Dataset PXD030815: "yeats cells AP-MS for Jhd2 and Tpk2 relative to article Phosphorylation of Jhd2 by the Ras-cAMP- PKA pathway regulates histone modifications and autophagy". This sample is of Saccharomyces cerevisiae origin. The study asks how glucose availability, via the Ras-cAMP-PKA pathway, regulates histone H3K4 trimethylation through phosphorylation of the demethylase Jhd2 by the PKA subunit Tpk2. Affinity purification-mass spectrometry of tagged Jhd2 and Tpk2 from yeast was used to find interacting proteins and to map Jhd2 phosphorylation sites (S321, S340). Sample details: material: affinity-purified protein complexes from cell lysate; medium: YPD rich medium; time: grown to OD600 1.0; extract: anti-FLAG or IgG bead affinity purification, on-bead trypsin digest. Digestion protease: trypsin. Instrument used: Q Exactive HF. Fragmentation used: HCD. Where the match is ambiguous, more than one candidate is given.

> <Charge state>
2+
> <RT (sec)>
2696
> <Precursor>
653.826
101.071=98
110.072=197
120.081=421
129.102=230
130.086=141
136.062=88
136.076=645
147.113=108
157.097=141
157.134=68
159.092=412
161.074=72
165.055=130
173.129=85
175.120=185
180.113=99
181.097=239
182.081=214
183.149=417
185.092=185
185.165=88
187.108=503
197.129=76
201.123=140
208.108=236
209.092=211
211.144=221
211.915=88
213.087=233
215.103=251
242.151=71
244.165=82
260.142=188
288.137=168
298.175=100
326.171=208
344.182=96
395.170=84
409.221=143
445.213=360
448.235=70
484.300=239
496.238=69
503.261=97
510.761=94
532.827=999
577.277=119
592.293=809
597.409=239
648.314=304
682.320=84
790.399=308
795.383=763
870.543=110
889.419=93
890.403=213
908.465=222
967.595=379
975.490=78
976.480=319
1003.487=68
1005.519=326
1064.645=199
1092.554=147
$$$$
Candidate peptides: {"DVSPIFAEC(+57.02)IR": 0.99}
Mods: carbamidomethylation on C9 | Species: Saccharomyces cerevisiae | Precursor neutral mass: 1305.637 Da
Assigned peaks: 175.120 (y1); 448.235 (y3); 577.277 (y4); 648.314 (y5); 795.383 (y6); 908.465 (y7); 1005.519 (y8); 503.261 (y8^2); 1092.554 (y9); 215.103 (b2); 187.108 (a2); 298.175 (internal SPI); 120.081 (immonium F)